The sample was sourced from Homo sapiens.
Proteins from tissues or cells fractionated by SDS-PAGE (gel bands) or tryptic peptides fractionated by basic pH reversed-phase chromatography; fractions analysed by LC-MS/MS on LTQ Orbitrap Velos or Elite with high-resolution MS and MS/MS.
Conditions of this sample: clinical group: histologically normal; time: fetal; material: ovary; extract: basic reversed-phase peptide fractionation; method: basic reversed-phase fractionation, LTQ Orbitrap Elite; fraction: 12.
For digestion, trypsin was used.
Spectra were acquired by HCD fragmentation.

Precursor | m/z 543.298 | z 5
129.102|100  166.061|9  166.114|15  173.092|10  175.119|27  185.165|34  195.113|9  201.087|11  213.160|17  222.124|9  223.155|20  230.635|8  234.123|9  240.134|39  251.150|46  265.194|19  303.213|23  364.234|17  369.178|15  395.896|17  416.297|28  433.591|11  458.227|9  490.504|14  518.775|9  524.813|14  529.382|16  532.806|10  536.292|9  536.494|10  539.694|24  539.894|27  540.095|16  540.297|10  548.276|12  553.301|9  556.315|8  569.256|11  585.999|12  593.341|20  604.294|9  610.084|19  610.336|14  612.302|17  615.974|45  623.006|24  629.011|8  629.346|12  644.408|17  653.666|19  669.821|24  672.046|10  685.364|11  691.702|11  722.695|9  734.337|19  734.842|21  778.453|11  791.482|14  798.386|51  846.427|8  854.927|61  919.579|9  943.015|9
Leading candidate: EKEAELKEAEKELHEKFDLLKR (very strong, 99%)
PTMs: none | Monoisotopic mass: 2711.4494 Da | Protein's organism: Homo sapiens | Order not fixed by the main ion series: E1-A4, E5-K7, A9-E10, K11-E12
Peaks accounted for:
| m/z | ion |
|---|---|
| 240.134 | b2-H2O |
| 416.297 | y3 |
| 539.894 | precursor-NH3^5 |
| 175.119 | y1 |
| 539.694 | precursor-H2O^5 |
| 303.213 | y2 |
| 593.341 | y9++ |
| 265.194 | y4++ |
| 395.896 | y9+++ |
| 644.408 | y5 |
| 529.382 | y4 |
| 540.095 | precursor-NH3^5 M+1 |
| 369.178 | b3-H2O |
| 524.813 | y8++ |
| 791.482 | y6 |
| 585.999 | y14+++ |
| 629.346 | y15+++ M+1 |
| 433.591 | y10+++ |
| 569.256 | b5-H2O |
| 778.453 | y12++ |
| 540.297 | precursor-NH3^5 M+2 |
| 919.579 | y7 |
| 458.227 | b4 |
| 943.015 | y15++ |
| 629.011 | y15+++ |